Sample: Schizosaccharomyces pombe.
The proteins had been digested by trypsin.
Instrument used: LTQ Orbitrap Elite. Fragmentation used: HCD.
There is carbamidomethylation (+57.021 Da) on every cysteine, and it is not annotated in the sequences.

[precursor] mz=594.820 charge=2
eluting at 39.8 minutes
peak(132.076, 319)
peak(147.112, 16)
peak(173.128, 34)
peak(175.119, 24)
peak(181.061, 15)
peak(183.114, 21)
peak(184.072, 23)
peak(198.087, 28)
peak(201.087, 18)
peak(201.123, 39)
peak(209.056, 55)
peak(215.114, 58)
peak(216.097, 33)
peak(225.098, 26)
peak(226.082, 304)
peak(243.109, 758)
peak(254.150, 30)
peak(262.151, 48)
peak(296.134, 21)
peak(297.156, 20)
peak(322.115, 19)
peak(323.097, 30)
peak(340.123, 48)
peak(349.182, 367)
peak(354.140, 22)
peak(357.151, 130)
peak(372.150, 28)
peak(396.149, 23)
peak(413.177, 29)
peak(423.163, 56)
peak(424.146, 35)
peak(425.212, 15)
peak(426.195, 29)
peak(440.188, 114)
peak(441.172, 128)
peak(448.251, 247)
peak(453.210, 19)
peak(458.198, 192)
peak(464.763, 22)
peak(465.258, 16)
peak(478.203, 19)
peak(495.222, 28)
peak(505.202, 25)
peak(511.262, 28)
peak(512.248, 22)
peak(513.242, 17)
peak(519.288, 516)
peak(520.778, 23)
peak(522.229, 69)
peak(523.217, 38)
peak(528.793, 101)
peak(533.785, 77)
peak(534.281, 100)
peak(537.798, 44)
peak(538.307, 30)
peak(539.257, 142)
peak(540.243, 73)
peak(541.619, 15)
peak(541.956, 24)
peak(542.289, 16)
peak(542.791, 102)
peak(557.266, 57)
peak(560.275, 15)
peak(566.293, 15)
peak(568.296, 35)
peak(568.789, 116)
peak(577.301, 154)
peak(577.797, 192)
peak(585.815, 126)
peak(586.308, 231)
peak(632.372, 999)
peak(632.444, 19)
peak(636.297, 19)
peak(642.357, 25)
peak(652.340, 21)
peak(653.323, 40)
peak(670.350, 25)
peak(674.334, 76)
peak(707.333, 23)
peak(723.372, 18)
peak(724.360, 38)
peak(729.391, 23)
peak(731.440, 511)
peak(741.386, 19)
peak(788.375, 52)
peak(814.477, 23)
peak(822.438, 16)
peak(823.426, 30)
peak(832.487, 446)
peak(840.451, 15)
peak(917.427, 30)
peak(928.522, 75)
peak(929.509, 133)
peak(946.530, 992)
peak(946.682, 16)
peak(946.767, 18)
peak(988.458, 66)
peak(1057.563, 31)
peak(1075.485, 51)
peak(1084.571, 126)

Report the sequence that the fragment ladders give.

The 2+ precursor at m/z 594.820 corresponds to a neutral mass of 1187.625 Da.

y series, reading in from the C-terminus, initial value water plus a proton (19.018):
y1 175.119: +156.101 = R
y2 262.151: +87.032 = S
y3 349.182: +87.031 = S
y4 448.251: +99.069 = V
y5 519.288: +71.037 = A
y6 632.372: +113.084 = L/I
y7 731.440: +99.068 = V
y8 832.487: +101.047 = T
y9 946.530: +114.043 = N
MH+ minus the last y ion: 242.10 = a mass that would fit N + Q

b ladder from the N-terminus, baseline proton = 1.007:
b2 243.109: +242.102 = a mass that would fit N + Q
b3 357.151: +114.042 = N
b4 458.198: +101.047 = T
b5 557.266: +99.068 = V
b6 670.350: +113.084 = L/I
b7 741.386: +71.036 = A
b8 840.451: +99.065 = V
From the last b ion to the whole peptide (MH+ - H2O): 330.17 = a stretch of undetermined residues

Partial sequence: [242.102]NTVLAVSSR. Mass does not tell L from I, so L stands for either.

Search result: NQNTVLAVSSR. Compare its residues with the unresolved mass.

242.102 = NQ (calculated 242.102)
Total: 1187.626 Da calculated, 1187.625 Da from the precursor.

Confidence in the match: 99%
Peak identities: 175.12 = y1, 198.09 = NT-H2O internal, 215.11 = a2, 216.10 = NT internal, 225.10 = b2-H2O, 226.08 = b2-NH3, 243.11 = b2, 262.15 = y2, 340.12 = b3-NH3, 349.18 = y3, 357.15 = b3, 440.19 = b4-H2O, 441.17 = b4-NH3, 448.25 = y4, 458.20 = b4, 464.76 = y9-H2O^2, 465.26 = y9-NH3^2, 519.29 = y5, 528.79 = y10-H2O^2, 537.80 = y10^2, 539.26 = b5-H2O, 540.24 = b5-NH3, 557.27 = b5, 585.82 = p-H2O^2, 586.31 = p-NH3^2, 632.37 = y6, 642.36 = a6, 652.34 = b6-H2O, 653.32 = b6-NH3, 670.35 = b6, 723.37 = b7-H2O, 724.36 = b7-NH3, 731.44 = y7, 741.39 = b7, 814.48 = y8-H2O, 822.44 = b8-H2O, 823.43 = b8-NH3, 832.49 = y8, 840.45 = b8, 928.52 = y9-H2O, 929.51 = y9-NH3, 946.53 = y9, 1057.56 = y10-NH3
Another precursor seems to contribute: LSAENPVDTDK/2 at m/z 594.79, with 147.11 = y1, 201.12 = b2, 674.33 = y6, 788.38 = y7, 988.46 = y9, 1075.49 = y10